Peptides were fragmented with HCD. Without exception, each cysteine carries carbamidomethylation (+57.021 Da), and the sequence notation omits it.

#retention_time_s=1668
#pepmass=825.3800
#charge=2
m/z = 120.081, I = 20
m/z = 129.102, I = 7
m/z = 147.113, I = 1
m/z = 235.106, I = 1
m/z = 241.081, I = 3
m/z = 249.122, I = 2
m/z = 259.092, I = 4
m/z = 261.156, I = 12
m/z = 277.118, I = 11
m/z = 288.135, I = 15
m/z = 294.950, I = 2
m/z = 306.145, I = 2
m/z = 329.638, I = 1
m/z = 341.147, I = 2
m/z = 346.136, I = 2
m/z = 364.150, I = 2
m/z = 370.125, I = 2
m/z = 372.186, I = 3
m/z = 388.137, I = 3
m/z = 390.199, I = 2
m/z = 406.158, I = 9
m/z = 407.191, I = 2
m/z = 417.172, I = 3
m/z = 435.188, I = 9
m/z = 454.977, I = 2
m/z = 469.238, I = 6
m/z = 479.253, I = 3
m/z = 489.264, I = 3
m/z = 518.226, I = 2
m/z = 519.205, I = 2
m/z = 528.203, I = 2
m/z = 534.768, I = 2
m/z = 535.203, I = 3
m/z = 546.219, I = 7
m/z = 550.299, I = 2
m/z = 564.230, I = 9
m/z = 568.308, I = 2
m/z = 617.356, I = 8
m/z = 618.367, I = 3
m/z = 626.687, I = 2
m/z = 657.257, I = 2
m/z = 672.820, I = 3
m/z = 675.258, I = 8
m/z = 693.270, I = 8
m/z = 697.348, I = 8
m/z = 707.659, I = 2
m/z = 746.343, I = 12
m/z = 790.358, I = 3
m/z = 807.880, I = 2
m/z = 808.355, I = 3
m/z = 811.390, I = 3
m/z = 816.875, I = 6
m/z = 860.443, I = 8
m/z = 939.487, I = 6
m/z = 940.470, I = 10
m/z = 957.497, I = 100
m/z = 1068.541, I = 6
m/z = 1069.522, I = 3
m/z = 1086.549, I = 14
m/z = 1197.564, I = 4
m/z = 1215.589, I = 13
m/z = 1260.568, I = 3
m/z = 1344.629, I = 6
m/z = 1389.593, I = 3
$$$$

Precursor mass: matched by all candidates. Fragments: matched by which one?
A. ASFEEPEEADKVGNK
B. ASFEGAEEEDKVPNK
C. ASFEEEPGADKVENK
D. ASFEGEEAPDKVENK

Option C, ASFEEEPGADKVENK. Matched fragment ions of the b and y series: 12 for A, 9 for B, 19 for C and 13 for D.

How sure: highly likely
Ion assignments: {"957.497": "y9", "120.081": "imm F", "288.135": "b3-H2O", "1086.549": "y10", "1215.589": "y11", "261.156": "y2", "746.343": "y13^2", "277.118": "int. FE", "940.470": "y9-NH3", "564.230": "b5", "406.158": "int. FEE", "435.188": "b4", "860.443": "y8", "675.258": "b6-H2O", "693.270": "b6", "617.356": "y5", "546.219": "b5-H2O", "129.102": "y1-H2O", "469.238": "int. PGADK", "1344.629": "y12", "816.875": "prec-NH3^2", "939.487": "y9-H2O", "1068.541": "y10-H2O", "1197.564": "y11-H2O", "259.092": "int. EE", "1069.522": "y10-NH3", "535.203": "int. FEEE", "489.264": "y4", "1260.568": "b12", "1389.593": "b13", "672.820": "y12^2", "479.253": "y9^2", "417.172": "b4-H2O", "241.081": "int. EE-H2O", "388.137": "int. EEE", "372.186": "y3-H2O", "249.122": "int. FE-CO", "568.308": "int. PGADKV", "364.150": "int. SFE", "534.768": "y10-H2O^2", "390.199": "y3", "306.145": "b3", "370.125": "int. EEE-H2O", "407.191": "a4", "341.147": "int. PGAD", "147.113": "y1", "235.106": "int. SF"}